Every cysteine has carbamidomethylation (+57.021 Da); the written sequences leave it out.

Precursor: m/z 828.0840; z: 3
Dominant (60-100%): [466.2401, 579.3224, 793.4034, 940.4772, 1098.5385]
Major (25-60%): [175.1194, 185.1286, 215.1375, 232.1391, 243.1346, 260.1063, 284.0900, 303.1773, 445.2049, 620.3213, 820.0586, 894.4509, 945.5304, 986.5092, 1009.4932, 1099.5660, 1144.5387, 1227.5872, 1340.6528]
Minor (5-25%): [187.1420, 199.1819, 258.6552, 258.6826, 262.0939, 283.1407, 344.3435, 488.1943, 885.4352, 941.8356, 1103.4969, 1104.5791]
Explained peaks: y1 at 175.1194, y2 at 232.1391, y3 at 303.1773, y4 at 466.2401, y5 at 579.3224, y8 at 894.4509, y9 at 1009.4932, b2 at 185.1286, b9 at 986.5092
Peptide call: ALLEMLDSLIESGTDDSLLYAGR (90%)
Theoretical neutral mass: 2481.2309 Da; Precursor mass error: -0.3 ppm; Bond coverage: 9 of 22; Protein match: Polyadenylate-binding protein-interacting protein 1 (NEMVEDRAFT_v1g241323, A7RXB2); Residues: 239-261; Protein's organism: Nematostella vectensis; Neutral mass: 2481.230 Da

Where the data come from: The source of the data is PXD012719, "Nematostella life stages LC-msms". Sample species: Nematostella vectensis. Digestion: trypsin. Instrument: Q Exactive. Note that fragments of known charge are reported as if singly charged.